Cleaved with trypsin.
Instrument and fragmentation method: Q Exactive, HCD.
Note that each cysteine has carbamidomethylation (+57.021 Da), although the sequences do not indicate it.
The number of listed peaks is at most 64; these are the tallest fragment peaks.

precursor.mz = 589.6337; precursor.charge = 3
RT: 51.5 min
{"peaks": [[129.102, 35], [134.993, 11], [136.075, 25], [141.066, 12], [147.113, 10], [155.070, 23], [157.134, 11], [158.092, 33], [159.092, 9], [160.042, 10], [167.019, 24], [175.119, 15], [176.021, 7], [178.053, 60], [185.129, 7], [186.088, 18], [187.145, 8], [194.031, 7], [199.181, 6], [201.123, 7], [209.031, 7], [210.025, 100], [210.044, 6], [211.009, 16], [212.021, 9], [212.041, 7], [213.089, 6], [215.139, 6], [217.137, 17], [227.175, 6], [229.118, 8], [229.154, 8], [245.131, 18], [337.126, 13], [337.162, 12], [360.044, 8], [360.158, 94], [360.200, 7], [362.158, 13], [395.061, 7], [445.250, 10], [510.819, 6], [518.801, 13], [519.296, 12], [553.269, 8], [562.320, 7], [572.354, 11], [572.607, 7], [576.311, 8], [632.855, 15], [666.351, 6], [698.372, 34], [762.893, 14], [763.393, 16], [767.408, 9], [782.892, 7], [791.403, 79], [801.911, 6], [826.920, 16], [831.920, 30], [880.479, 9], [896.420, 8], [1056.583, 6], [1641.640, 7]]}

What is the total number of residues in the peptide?
15 amino acid residues.

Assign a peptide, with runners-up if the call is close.
NAGEMLDRLTLTYNR (0.99)

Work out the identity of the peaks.
136.08 is immonium Y | 158.09 is a2 | 175.12 is y1 | 186.09 is b2 | 360.16 is int MLD | 518.80 is y8++ | 553.27 is y4 | 576.31 is y9++ | 632.86 is y10++ | 666.35 is y5 | 698.37 is y11++ | 762.89 is y12++ | 763.39 is y12++ isotope | 767.41 is y6 | 782.89 is y13-NH3++ | 791.40 is y13++ | 826.92 is y14++ | 880.48 is y7

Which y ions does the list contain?
y1, y4, y5, y6, y7, y8, y9, y10, y11, y12, y13 and y14.

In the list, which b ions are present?
b2.